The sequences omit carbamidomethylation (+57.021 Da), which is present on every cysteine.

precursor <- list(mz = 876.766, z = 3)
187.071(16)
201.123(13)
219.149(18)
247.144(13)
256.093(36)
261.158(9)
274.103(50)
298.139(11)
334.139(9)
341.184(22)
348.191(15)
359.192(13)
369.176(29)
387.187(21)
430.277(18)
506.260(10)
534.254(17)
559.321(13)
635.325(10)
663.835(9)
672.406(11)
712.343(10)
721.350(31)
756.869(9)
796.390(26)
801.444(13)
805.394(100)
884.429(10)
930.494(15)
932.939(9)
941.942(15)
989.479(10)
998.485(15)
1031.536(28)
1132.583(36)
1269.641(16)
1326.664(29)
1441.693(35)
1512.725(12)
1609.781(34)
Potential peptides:
- ADSLFVLDGTPAN[Deamidated]GHTTEEIEAALR, firm
Backbone bonds with an ion: 19 of 24 | Protein: Peptidase M16-like protein (Zn-dependent peptidase) (Rmet_0282, Q1LRQ8) | Organism: Cupriavidus metallidurans | Observed mass: 2627.276 Da | Residues whose order the peaks leave open: A1-D2, G9-T10, A22-R25
Matched peaks:
430.277: y4
559.321: y5
672.406: y6
801.444: y7
930.494: y8
1031.536: y9
1132.583: y10
1269.641: y11
635.325: y11++
1326.664: y12
663.835: y12++
1441.693: y13
721.350: y13++
1512.725: y14
756.869: y14++
1609.781: y15
805.394: y15++
884.429: y17++
941.942: y18++
998.485: y19++
187.071: b2
274.103: b3
387.187: b4
534.254: b5
712.343: y13-H2O++
796.390: y15-H2O++
932.939: y18-H2O++
989.479: y19-H2O++
256.093: b3-H2O
369.176: b4-H2O
359.192: a4
506.260: a5
201.123: int SL
219.149: int FV-CO
247.144: int FV
261.158: int LF
348.191: int SLF

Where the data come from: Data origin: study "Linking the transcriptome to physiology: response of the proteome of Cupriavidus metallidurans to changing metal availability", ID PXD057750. The sample comes from Cupriavidus metallidurans CH34. Cupriavidus metallidurans CH34 and its plasmid-free derivative AE104 were challenged with a toxic metal mix or starved of metals with EDTA and compared with untreated controls. Label-free bottom-up proteomics measured the proteome changes after 3 hours (1.5 cell duplications), in soluble and membrane fractions. Conditions of this sample: medium: Tris-buffered mineral salt medium with sodium gluconate. Digestion: trypsin. Precursors were fragmented using HCD; instrument: Orbitrap Exploris 480.